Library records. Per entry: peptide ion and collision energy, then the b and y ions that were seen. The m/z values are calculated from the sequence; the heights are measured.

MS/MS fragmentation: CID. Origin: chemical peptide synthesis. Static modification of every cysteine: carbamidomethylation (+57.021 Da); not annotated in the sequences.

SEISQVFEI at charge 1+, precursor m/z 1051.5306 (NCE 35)
pk 330.166 2.0 "b3"
pk 408.213 1.0 "y3"
pk 417.198 1.0 "b4"
pk 507.281 2.0 "y4"
pk 545.257 6.0 "b5"
pk 635.340 5.0 "y5"
pk 644.325 52.0 "b6"
pk 722.372 9.0 "y6"
pk 791.393 44.0 "b7"
pk 835.456 6.0 "y7"
pk 920.436 100.0 "b8"

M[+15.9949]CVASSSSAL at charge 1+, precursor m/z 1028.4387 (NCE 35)
pk 308.073 3.0 "b2"
pk 407.142 12.0 "b3"
pk 478.179 17.0 "b4"
pk 551.267 4.0 "y6"
pk 565.211 10.0 "b5"
pk 622.304 26.0 "y7"
pk 652.243 9.0 "b6"
pk 721.373 23.0 "y8"
pk 739.275 38.0 "b7"
pk 826.307 49.0 "b8"
pk 881.403 1.0 "y9"
pk 897.344 100.0 "b9"

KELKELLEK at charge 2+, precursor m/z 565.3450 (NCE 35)
pk 250.166 2.0 "b4 2+"
pk 251.665 2.0 "y4 2+"
pk 258.145 42.0 "b2"
pk 276.155 39.0 "y2"
pk 371.229 5.0 "b3"
pk 380.234 2.0 "y6 2+"
pk 389.239 2.0 "y3"
pk 427.771 7.0 "b7 2+"
pk 436.776 9.0 "y7 2+"
pk 492.292 14.0 "b8 2+"
pk 499.324 6.0 "b4"
pk 501.298 87.0 "y8 2+"
pk 502.324 28.0 "y4"
pk 628.366 8.0 "b5"
pk 631.366 2.0 "y5"
pk 741.451 5.0 "b6"
pk 759.461 5.0 "y6"
pk 854.535 86.0 "b7"
pk 872.545 2.0 "y7"
pk 983.577 60.0 "b8"
pk 1001.588 100.0 "y8"

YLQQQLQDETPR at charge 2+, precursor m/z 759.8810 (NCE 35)
pk 272.172 37.1 "y2"
pk 277.155 4.1 "b2"
pk 373.219 53.6 "y3"
pk 405.213 13.4 "b3"
pk 429.719 5.2 "y7 2+"
pk 502.262 34.0 "y4"
pk 533.272 33.0 "b4"
pk 557.778 4.1 "y9 2+"
pk 617.289 90.7 "y5"
pk 621.807 99.0 "y10 2+"
pk 661.330 54.6 "b5"
pk 678.349 16.5 "y11 2+"
pk 745.348 85.5 "y6"
pk 774.414 22.7 "b6"
pk 858.432 100.0 "y7"
pk 902.473 39.2 "b7"
pk 986.490 44.3 "y8"
pk 1017.500 22.7 "b8"
pk 1114.549 66.0 "y9"
pk 1146.543 61.9 "b9"
pk 1242.607 15.5 "y10"
pk 1247.590 51.6 "b10"
pk 1344.643 4.1 "b11"
pk 1355.691 2.1 "y11"

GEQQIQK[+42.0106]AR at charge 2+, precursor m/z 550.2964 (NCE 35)
pk 175.119 10.0 "y1"
pk 187.071 7.0 "b2"
pk 246.156 24.0 "y2"
pk 272.664 1.0 "y4 2+"
pk 315.130 10.0 "b3"
pk 393.235 2.0 "y6 2+"
pk 416.262 43.0 "y3"
pk 427.722 1.0 "b7 2+"
pk 443.188 20.0 "b4"
pk 457.264 55.0 "y7 2+"
pk 463.241 2.0 "b8 2+"
pk 521.786 10.0 "y8 2+"
pk 544.320 100.0 "y4"
pk 556.273 8.0 "b5"
pk 657.404 57.0 "y5"
pk 684.331 18.0 "b6"
pk 785.463 27.0 "y6"
pk 854.437 25.0 "b7"
pk 913.521 5.0 "y7"
pk 925.474 26.0 "b8"

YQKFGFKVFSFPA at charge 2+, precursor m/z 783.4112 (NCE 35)
pk 292.129 14.0 "b2"
pk 334.176 7.0 "y3"
pk 420.224 6.0 "b3"
pk 421.208 3.0 "y4"
pk 450.242 2.0 "b7 2+"
pk 471.758 1.0 "y8 2+"
pk 500.269 2.0 "y9 2+"
pk 567.293 21.0 "b4"
pk 568.277 16.0 "y5"
pk 573.311 9.0 "b9 2+"
pk 573.803 3.0 "y10 2+"
pk 616.827 8.0 "b10 2+"
pk 624.314 10.0 "b5"
pk 637.850 42.0 "y11 2+"
pk 667.345 11.0 "y6"
pk 690.361 73.0 "b11 2+"
pk 701.880 13.0 "y12 2+"
pk 738.887 56.0 "b12 2+"
pk 771.382 35.0 "b6"
pk 795.440 8.0 "y7"
pk 899.477 13.0 "b7"
pk 942.508 11.0 "y8"
pk 998.546 16.0 "b8"
pk 999.530 33.0 "y9"
pk 1145.614 21.0 "b9"
pk 1146.598 45.0 "y10"
pk 1232.646 11.0 "b10"
pk 1274.693 18.0 "y11"
pk 1379.715 100.0 "b11"

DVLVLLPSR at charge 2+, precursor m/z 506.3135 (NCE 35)
pk 175.119 3.0 "y1"
pk 215.103 14.0 "b2"
pk 262.151 3.0 "y2"
pk 328.187 31.0 "b3"
pk 342.724 2.0 "y6 2+"
pk 359.204 67.0 "y3"
pk 399.266 25.0 "y7 2+"
pk 427.255 75.0 "b4"
pk 448.800 5.0 "y8 2+"
pk 472.288 67.0 "y4"
pk 540.339 55.0 "b5"
pk 585.372 100.0 "y5"
pk 653.423 64.0 "b6"
pk 684.440 31.0 "y6"
pk 750.476 7.0 "b7"
pk 797.524 17.0 "y7"
pk 837.508 1.0 "b8"

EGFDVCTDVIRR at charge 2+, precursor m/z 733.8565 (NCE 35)
pk 460.243 5.0 "y7 2+"
pk 509.777 100.0 "y8 2+"
pk 543.373 32.5 "y4"
pk 548.235 2.5 "b5"
pk 567.290 5.0 "y9 2+"
pk 640.824 2.5 "y10 2+"
pk 658.399 2.5 "y5"
pk 669.335 25.0 "y11 2+"
pk 924.340 10.0 "b8"
pk 1292.594 7.5 "b11"

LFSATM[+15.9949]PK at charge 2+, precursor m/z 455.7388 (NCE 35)
pk 147.113 1.0 "y1"
pk 244.166 2.0 "y2"
pk 261.160 38.0 "b2"
pk 348.192 6.0 "b3"
pk 391.201 4.0 "y3"
pk 399.197 4.0 "y7 2+"
pk 419.229 3.0 "b4"
pk 492.249 8.0 "y4"
pk 520.277 1.0 "b5"
pk 563.286 7.0 "y5"
pk 650.318 100.0 "y6"
pk 667.312 2.0 "b6"
pk 764.365 1.0 "b7"
pk 797.386 3.0 "y7"